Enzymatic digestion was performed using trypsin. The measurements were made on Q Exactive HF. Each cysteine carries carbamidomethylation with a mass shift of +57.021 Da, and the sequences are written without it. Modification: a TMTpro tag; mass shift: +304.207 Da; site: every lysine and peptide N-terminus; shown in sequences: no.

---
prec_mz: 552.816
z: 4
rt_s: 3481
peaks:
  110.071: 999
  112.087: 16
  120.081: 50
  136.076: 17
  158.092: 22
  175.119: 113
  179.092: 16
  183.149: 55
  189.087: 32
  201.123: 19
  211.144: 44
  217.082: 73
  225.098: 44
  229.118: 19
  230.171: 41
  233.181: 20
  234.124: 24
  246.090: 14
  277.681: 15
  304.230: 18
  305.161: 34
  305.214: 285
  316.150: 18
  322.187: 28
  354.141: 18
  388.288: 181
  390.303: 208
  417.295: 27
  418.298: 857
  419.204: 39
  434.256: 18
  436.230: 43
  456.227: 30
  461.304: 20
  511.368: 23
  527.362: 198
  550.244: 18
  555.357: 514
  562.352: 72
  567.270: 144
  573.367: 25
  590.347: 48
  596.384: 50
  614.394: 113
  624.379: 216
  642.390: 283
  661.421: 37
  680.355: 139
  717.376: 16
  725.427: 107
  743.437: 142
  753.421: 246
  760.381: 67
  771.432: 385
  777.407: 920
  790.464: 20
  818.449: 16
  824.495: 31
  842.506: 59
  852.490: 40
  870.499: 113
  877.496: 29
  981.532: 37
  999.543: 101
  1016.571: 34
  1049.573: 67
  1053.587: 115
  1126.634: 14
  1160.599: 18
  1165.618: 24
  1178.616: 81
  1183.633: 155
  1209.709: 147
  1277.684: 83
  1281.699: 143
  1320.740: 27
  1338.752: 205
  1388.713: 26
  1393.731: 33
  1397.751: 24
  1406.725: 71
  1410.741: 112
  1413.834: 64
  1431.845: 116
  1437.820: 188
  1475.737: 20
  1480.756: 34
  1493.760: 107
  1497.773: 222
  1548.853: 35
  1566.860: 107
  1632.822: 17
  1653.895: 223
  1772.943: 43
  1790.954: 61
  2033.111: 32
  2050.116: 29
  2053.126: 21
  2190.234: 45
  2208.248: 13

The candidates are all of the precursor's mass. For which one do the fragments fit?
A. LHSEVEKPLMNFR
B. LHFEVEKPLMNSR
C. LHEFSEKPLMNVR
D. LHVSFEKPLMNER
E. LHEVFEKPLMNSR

A, which is LHSEVEKPLMNFR. Per candidate, the matched b and y ions number 19 for A, 6 for B, 5 for C, 7 for D and 6 for E.

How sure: almost certain, 99%
Peak assignments: 110.071 = H immonium | 112.087 = R-NH3 immonium | 120.081 = F immonium | 158.092 = y1-NH3 | 175.119 = y1 | 183.149 = internal-PL-CO | 189.087 = internal-SE-CO | 201.123 = internal-EV-CO | 211.144 = internal-PL | 217.082 = internal-SE | 225.098 = internal-HS | 229.118 = internal-EV | 246.090 = internal-MN | 305.161 = y2-NH3 | 305.214 = cleaved tag | 316.150 = internal-SEV | 322.187 = y2 | 354.141 = internal-HSE | 390.303 = a1 | 418.298 = b1 | 419.204 = y3-NH3 | 436.230 = y3 | 456.227 = internal-PLMN | 527.362 = a2 | 550.244 = y4-NH3 | 555.357 = b2 | 562.352 = internal-EK | 567.270 = y4 | 614.394 = a3 | 624.379 = b3-H2O | 642.390 = b3 | 661.421 = internal-VEK | 680.355 = y5 | 743.437 = a4 | 753.421 = b4-H2O | 760.381 = y6-NH3 | 771.432 = b4 | 777.407 = y6 | 790.464 = internal-EVEK | 818.449 = y11-H2O++ | 842.506 = a5 | 852.490 = b5-H2O | 870.499 = b5 | 981.532 = b6-H2O | 999.543 = b6 | 1209.709 = y7 | 1320.740 = y8-H2O | 1338.752 = y8 | 1413.834 = b7-H2O | 1431.845 = b7 | 1437.820 = y9 | 1548.853 = y10-H2O | 1566.860 = y10 | 1653.895 = y11 | 1772.943 = y12-H2O | 1790.954 = y12 | 2208.248 = parent